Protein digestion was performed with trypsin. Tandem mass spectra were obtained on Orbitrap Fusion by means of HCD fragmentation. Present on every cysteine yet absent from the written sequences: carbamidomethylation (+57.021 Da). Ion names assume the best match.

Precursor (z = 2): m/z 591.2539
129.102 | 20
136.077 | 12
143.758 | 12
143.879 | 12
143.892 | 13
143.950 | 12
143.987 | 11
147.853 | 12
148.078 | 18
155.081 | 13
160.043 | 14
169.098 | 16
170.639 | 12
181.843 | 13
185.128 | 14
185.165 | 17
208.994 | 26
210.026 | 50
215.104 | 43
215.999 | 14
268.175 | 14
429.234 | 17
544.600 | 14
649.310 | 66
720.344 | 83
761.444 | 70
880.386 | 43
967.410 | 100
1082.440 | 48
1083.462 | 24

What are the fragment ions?
967.410 y8 | 720.344 y6 | 649.310 y5 | 1082.440 y9 | 215.104 b2 | 880.386 y7 | 268.175 y2 | 136.077 imm Y

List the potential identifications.
VDSCASMYSR(+6) (0.99)

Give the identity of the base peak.
Assignment for m/z 967.410: y8, i.e. the last 8 residues (SCASMYSR), charge 1+.

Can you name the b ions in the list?
b2.

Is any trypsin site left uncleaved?
Zero missed sites.

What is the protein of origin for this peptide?
AP-3 complex subunit delta-1 (AP3D1, O14617), residues 1100 to 1109.